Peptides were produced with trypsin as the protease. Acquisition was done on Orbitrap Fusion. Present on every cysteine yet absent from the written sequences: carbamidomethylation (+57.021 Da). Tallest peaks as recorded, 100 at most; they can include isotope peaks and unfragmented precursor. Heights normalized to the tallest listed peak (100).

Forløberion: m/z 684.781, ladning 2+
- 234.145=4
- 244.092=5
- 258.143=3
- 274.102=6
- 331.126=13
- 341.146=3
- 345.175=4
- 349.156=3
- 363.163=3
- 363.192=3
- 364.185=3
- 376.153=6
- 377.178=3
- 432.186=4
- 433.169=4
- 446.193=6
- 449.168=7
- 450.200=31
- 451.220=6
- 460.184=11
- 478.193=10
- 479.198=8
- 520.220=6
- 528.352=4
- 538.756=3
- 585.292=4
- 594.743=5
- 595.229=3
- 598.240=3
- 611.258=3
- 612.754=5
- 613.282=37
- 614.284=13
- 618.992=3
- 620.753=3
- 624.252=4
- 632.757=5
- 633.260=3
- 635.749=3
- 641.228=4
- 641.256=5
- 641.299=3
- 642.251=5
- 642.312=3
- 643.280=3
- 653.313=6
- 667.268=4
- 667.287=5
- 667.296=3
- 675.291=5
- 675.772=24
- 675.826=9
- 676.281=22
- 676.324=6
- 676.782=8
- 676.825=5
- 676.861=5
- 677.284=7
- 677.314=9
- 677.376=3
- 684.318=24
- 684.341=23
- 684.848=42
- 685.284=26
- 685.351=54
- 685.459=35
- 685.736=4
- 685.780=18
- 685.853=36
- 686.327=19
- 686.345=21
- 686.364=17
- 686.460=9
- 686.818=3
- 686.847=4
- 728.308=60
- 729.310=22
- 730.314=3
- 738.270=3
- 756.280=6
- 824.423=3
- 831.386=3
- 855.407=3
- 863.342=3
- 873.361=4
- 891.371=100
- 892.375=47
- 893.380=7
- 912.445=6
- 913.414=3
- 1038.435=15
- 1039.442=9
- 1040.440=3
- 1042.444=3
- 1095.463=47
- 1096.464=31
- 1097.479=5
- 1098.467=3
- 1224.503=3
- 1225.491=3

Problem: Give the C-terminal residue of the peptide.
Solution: Lysine, written K.

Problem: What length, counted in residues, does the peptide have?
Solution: Length: 12 residues.

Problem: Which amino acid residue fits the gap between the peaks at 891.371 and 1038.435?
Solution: The match is phenylalanine (F): gap 147.064, residue mass 147.068.

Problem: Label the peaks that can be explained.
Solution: 234.15 = y2 +SK, 363.19 = y3 +E, 613.28 = y5 +YS, 728.31 = y6 +D, 891.37 = y7 +Y, 446.19 = y7^2, 1038.44 = y8 +F, 1095.46 = y9 +G, 1224.50 = y10 +E, 612.75 = y10^2, 274.10 = b3 +SGE, 331.13 = b4 +G, 478.19 = b5 +F, 641.26 = b6 +Y, 756.28 = b7 +D, 345.18 = y3-H2O, 873.36 = y7-H2O, 632.76 = y11-NH3^2, 460.18 = b5-H2O, 738.27 = b7-H2O, 450.20 = a5, 675.77 = p-H2O^2, 244.09 = int. GEG, 614.28 = y5 isotope, 633.26 = y11-NH3^2 isotope, 729.31 = y6 isotope, 730.31 = y6 2nd isotope, 892.38 = y7 isotope, 893.38 = y7 2nd isotope, 1039.44 = y8 isotope, 1040.44 = y8 2nd isotope, 1096.46 = y9 isotope

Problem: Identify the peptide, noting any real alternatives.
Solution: SGEGFYDYSESK (prob. 0.99)

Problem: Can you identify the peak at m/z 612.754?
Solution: Identity of m/z 612.754: y10^2 - the last 10 residues (EGFYDYSESK), charge 2+.

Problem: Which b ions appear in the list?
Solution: b3, b4, b5, b6 and b7.